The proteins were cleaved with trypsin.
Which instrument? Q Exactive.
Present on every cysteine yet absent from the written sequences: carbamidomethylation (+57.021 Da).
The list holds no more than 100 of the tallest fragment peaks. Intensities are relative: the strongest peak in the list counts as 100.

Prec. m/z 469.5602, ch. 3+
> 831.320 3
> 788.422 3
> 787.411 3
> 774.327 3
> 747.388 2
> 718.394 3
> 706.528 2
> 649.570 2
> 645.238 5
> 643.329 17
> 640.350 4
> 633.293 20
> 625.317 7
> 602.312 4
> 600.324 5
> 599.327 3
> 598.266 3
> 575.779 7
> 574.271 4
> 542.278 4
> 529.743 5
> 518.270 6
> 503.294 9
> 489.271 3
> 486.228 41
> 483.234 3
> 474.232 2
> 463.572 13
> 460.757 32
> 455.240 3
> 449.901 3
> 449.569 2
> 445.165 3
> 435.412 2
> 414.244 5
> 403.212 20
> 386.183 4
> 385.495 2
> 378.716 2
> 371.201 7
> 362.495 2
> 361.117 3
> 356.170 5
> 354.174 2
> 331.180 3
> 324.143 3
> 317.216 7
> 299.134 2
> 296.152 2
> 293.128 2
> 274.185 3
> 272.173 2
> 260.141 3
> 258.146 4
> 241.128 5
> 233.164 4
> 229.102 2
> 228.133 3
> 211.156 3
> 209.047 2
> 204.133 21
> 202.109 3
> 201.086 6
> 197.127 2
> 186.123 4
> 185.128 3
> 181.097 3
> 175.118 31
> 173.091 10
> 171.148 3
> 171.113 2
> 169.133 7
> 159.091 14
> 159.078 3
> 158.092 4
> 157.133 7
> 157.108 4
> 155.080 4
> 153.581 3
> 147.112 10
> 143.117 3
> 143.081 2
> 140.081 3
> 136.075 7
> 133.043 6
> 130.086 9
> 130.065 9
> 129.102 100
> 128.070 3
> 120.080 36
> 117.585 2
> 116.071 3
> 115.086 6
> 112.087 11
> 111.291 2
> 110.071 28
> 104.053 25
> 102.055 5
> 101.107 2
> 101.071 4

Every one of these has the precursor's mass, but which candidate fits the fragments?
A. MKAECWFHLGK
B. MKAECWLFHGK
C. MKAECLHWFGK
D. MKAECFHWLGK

Answer: D

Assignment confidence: 99%
Marked peaks:
101.107: Imm-K
102.055: Imm-E
104.053: Imm-M
110.071: Imm-H
120.080: Imm-F
129.102: y1-H2O
130.086: y1-NH3
133.043: Imm-C(cam)
147.112: y1
159.091: Imm-W
186.123: y2-H2O
204.133: y2
260.141: b2
317.216: y3
331.180: b3
361.117: int(AEC)
445.165: int(CFH)
474.232: y7++
503.294: y4
529.743: y8-H2O++
574.271: y9++
640.350: y5
787.411: y6
Probable second peptide in the scan: RVDDFLTRPMR, charge 3, m/z 469.25; its peaks: y1 175.118, b3 371.201, y3 403.212, b4 486.228, b5 633.293